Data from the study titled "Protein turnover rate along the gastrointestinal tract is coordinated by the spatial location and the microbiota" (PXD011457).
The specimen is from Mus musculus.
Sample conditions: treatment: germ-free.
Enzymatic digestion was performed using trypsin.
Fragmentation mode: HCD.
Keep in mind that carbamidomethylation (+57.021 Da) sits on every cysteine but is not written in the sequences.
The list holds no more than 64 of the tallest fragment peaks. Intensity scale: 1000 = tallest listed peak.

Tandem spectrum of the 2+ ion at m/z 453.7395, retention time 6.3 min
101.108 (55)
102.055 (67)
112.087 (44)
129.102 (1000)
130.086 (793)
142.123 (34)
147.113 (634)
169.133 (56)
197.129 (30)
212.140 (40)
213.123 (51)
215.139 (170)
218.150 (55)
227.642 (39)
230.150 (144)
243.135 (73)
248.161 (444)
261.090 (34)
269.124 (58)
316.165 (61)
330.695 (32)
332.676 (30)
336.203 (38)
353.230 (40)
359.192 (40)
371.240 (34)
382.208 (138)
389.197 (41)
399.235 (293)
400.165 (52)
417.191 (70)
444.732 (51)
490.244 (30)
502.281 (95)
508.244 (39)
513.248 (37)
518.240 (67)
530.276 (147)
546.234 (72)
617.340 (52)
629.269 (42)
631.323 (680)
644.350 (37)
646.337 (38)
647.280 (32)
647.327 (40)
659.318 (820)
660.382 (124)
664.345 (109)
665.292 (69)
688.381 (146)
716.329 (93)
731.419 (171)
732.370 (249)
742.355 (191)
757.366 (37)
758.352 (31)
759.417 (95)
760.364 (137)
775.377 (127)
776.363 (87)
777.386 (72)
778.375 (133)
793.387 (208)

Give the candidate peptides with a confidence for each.
LERMETK
Assignment confidence: 99%

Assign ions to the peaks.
{"y1-H2O+": 129.102, "b5+": 659.318, "y1-NH3+": 130.086, "a5+": 631.323, "y1+": 147.113, "y2+": 248.161, "b3+": 399.235, "a6+": 732.370, "y6+": 793.387, "b6-H2O+": 742.355, "a2+": 215.139, "b4+": 530.276, "y2-H2O+": 230.150, "b3-NH3+": 382.208, "b6+": 760.364, "y6-H2O+": 775.377, "y5+": 664.345, "a4+": 502.281, "y6-NH3+": 776.363, "b2+": 243.135, "internal ERME": 546.234, "internal ERM": 417.191, "Imm-E": 102.055, "internal RMET": 518.240, "Imm-K": 101.108, "precursor-H2O++": 444.732, "Imm-R-NH3": 112.087, "y3-H2O+": 359.192, "y4+": 508.244, "y5-H2O+": 646.337, "b4-NH3+": 513.248, "a3+": 371.240, "internal ME": 261.090, "y5++": 332.676}

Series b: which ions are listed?
b2, b3, b4, b5 and b6.

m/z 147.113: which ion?
The peak at m/z 147.113 is y1+: the last residue (K), charge 1+.

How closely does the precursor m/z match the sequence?
By calculation the m/z is 453.7393, which means an error of +0.4 ppm.

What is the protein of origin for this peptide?
Cytosolic acyl coenzyme A thioester hydrolase (Acot7, Q91V12), residues 200 to 206.